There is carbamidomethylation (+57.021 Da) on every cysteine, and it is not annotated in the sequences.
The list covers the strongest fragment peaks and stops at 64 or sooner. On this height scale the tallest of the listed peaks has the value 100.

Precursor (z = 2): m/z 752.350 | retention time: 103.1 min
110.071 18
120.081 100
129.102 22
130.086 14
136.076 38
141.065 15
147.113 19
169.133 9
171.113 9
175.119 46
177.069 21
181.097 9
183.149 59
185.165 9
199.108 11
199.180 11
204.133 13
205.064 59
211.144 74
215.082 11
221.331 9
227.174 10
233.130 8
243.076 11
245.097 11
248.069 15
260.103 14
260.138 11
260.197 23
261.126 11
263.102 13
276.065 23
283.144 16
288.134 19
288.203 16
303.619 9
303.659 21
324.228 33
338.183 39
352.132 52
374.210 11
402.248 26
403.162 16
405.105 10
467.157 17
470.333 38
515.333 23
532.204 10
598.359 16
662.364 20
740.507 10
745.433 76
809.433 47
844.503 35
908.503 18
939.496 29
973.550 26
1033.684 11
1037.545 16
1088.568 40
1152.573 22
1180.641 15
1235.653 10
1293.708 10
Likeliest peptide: M[Oxidation]GFDEVFM[Oxidation]INLR (confidence 99%)
Formula: C66H102N16O20S2
Bond coverage: 10 of 11
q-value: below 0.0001
Neutral mass: 1502.685 Da
Stretches of unproven order: M1-G2
Fragment annotation: y1 at 175.119, y2 at 288.203, y3 at 402.248, y4 at 515.333, y5 at 662.364, y6 at 809.433, y7 at 908.503, y8 at 1037.545, y9 at 1152.573, b2 at 205.064, b3 at 352.132, b4 at 467.157, y6-CH4SO at 745.433, y7-CH4SO at 844.503, y8-CH4SO at 973.550, y9-CH4SO at 1088.568, b2-CH4SO at 141.065, b3-CH4SO at 288.134, b4-CH4SO at 403.162, b5-CH4SO at 532.204, a2 at 177.069, Imm-F at 120.081

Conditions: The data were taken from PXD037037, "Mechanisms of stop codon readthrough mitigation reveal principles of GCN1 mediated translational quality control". The study's record names Caenorhabditis elegans and Homo sapiens. Proteins were subjected to digestion with trypsin. The measurements used Q Exactive HF as the mass spectrometer and HCD for fragmentation.